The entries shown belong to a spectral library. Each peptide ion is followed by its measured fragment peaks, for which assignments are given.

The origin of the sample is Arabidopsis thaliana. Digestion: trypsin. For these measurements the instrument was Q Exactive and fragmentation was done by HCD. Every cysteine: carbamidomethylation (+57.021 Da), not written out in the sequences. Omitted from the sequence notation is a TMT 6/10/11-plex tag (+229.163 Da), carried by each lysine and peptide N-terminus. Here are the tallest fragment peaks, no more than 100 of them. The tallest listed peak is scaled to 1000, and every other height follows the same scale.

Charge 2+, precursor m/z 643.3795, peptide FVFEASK
110.070(110),120.080(136) = immonium F,136.075(136)
159.091(26),161.438(19),169.131(29)
173.148(58),175.118(44),175.155(52)
176.159(57),183.147(29),186.151(41)
188.158(72),222.202(21),226.709(227)
226.740(72),229.165(28),230.169(1000) = tag ion
248.179(279),301.241(60),329.234(72)
343.253(46),345.198(26),346.256(23)
349.243(166) = a(1),361.211(27),365.235(24)
376.277(196) = y(1),377.235(328) = b(1),433.294(78)
448.309(50) = a(2),463.305(114) = y(2),473.328(144)
476.305(275) = b(2),511.458(23),534.341(185) = y(3)
542.311(32),547.298(31),595.376(25) = a(3)
598.938(24),611.822(26),616.332(26)
623.371(96) = b(3),663.387(124) = y(4),664.378(30)
724.407(41),740.487(94),741.456(28)
752.413(190) = b(4),753.403(57),810.450(219) = y(5)
823.441(67) = b(5),909.525(156) = y(6),911.495(24)
928.486(55),1056.577(78),1127.624(141)
1128.621(276),1130.638(252),1132.629(77)
Confidence in the match: secure